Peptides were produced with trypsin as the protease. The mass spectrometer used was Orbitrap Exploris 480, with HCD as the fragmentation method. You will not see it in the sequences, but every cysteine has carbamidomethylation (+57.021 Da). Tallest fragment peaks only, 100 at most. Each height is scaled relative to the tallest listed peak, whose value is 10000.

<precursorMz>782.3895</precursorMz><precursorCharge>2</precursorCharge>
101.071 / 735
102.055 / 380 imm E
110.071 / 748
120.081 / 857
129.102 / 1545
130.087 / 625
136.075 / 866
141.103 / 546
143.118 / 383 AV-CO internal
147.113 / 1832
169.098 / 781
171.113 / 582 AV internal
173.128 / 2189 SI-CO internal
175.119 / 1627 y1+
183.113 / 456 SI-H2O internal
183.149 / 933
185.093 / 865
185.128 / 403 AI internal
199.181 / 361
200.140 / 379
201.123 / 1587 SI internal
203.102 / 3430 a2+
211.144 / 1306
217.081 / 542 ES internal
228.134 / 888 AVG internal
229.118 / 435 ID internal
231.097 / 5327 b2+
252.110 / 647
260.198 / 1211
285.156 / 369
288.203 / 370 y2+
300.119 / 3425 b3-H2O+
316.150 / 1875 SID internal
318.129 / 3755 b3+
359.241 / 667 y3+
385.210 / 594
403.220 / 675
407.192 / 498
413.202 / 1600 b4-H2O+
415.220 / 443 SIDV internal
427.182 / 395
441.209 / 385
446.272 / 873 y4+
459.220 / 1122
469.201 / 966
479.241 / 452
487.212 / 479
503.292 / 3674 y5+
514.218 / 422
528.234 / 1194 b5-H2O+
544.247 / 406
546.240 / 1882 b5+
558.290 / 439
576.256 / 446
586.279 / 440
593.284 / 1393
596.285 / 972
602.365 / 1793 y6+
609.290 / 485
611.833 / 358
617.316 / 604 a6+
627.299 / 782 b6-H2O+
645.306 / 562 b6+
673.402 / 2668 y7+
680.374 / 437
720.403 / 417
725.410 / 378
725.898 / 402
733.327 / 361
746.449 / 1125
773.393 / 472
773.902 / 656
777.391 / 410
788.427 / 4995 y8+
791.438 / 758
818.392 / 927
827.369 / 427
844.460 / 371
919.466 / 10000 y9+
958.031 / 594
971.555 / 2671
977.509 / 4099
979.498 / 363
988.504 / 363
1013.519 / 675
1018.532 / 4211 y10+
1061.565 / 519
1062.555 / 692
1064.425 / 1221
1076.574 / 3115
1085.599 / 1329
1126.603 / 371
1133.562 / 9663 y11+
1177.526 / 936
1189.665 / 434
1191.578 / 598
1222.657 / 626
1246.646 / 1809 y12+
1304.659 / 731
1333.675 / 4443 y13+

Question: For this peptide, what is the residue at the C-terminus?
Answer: R, arginine.

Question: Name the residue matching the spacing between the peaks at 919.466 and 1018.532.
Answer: The observed gap, 99.066, agrees with the residue mass of valine (V), 99.068.

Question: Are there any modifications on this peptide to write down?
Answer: None.

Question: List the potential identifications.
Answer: TESIDVMDAVGSAIR
Confidence in the match: 99%

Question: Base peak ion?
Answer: The peak at m/z 919.466 is assigned to y9+, which represents the last 9 residues (MDAVGSAIR), charge 1+.

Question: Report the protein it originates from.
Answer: NADH-quinone oxidoreductase (nqo3, Q1MIK8, Rhizobium johnstonii), residues 227 to 241 (shared; other genes: 15).

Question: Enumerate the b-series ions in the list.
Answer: b2, b3, b5 and b6.